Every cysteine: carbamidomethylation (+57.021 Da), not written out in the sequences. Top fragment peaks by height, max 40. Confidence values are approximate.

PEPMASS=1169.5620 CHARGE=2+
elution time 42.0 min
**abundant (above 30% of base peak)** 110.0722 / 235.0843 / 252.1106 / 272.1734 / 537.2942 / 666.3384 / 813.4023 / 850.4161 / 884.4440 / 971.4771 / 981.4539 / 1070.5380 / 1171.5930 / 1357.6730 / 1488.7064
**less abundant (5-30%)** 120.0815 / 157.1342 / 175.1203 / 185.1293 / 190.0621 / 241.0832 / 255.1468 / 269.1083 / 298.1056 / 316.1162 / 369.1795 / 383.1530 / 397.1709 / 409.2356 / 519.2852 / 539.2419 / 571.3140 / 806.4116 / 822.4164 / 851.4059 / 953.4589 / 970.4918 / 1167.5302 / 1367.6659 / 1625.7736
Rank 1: AIEEGVNHMWTVSAFQ[+0.9840]QHPR (fairly high)
PTMs: deamidation on Q16; Monoisotopic mass: 2337.0960 Da; Error: +5.7 ppm; Bond coverage: 14 of 19; Neutral mass: 2337.109 Da; Order not fixed by the main ion series: A1-I2, E3-N7
Ion assignments:
- imm H, 110.0722
- imm F, 120.0815
- a2, 157.1342
- y1, 175.1203
- b2, 185.1293
- int. NH, 252.1106
- y2-NH3, 255.1468
- int. HM, 269.1083
- y2, 272.1734
- int. EEG-H2O, 298.1056
- int. EEG, 316.1162
- int. NHM, 383.1530
- y3, 409.2356
- y4-H2O, 519.2852
- y4, 537.2942
- y5, 666.3384
- y6, 813.4023
- a8, 822.4164
- b8, 850.4161
- y7, 884.4440
- y8-H2O, 953.4589
- y8, 971.4771
- b9, 981.4539
- y9, 1070.5380
- b10, 1167.5302
- y10, 1171.5930
- y11, 1357.6730
- b12, 1367.6659
- y12, 1488.7064
- y13, 1625.7736

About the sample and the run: The sample was obtained from Homo sapiens. Protease used: trypsin. Acquired with HCD fragmentation.